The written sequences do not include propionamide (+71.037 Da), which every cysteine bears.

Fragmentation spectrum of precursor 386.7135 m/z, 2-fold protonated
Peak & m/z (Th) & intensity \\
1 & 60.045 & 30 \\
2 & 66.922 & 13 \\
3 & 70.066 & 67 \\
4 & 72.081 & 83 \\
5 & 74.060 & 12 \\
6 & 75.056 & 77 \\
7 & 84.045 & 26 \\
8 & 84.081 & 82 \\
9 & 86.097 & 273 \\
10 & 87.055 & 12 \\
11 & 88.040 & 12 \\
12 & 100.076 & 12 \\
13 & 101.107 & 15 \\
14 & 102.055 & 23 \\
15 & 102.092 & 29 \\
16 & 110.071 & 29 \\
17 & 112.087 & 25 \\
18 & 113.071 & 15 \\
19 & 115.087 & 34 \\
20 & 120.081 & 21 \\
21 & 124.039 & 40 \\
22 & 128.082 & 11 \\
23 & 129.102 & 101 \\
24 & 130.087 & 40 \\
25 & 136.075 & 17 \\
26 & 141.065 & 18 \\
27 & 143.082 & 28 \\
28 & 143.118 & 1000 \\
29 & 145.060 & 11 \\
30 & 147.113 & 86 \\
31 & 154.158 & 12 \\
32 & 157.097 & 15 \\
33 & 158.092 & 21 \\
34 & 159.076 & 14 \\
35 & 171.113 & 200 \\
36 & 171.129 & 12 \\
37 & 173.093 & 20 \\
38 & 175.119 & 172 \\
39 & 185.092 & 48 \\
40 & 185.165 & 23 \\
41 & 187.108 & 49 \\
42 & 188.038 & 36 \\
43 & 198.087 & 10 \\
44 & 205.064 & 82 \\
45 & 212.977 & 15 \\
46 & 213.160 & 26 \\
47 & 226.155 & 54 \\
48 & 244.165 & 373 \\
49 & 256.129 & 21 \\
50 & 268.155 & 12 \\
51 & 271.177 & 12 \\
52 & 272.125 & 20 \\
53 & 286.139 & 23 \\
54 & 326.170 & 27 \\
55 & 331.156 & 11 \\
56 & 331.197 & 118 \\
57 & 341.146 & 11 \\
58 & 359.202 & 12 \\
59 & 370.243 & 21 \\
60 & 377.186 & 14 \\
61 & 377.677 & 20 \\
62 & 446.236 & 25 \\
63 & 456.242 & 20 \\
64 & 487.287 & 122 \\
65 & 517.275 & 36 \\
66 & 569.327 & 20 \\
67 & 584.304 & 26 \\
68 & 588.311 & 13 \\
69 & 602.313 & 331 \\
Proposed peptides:
1. GIN(+0.98)GVSPK (prob. 98%)
Chemical formula: C33H57N9O12
Monoisotopic mass: 771.4127 Da
Bond coverage: 5 of 7
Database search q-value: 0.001
Residues whose order the peaks leave open: G1-I2, G4-V5
Peak labels: a(2)+ = 143.118 | y(2)+ = 244.165 | y(6)+ = 602.313 | immonium L/I = 86.097 | b(2)+ = 171.113 | y(5)+ = 487.287 | y(3)+ = 331.197 | y(1)-H2O+ = 129.102 | y(1)+ = 147.113 | immonium V = 72.081 | immonium K-NH3 = 84.081 | immonium P = 70.066 | y(2)-H2O+ = 226.155 | int(VS) = 187.108 | int(SP) = 185.092 | y(1)-NH3+ = 130.087 | immonium S = 60.045 | y(6)-H2O+ = 584.304 | b(3)+ = 286.139 | int(N(+0.98)GV) = 272.125 | int(GV) = 157.097 | immonium K = 101.107

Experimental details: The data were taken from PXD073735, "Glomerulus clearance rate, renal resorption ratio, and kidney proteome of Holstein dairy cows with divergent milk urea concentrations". This one is from Bos taurus. Experimental condition: strain: German Holstein; material: kidney cortex and medulla; medium: total mixed ration, 15% crude protein. The digesting enzyme was trypsin. Spectrometer: Q Exactive HF.